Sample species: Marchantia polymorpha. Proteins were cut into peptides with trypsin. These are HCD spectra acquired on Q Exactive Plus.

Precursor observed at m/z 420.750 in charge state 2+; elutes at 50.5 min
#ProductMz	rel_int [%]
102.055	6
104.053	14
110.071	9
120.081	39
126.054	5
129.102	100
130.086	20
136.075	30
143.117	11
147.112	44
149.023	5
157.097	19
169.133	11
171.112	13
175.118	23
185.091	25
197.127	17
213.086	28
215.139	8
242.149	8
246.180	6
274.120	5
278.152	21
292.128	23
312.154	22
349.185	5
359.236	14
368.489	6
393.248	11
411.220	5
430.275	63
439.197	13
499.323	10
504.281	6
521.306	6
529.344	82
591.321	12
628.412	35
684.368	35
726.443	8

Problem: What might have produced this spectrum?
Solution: DPVVAALR
Confidence: high
Lower-ranked matches: none close

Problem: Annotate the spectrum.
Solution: 175.118: y1, 185.091: a2, 213.086: b2, 242.149: int. VAA, 312.154: b3, 359.236: y3, 411.220: b4, 430.275: y4, 529.344: y5, 628.412: y6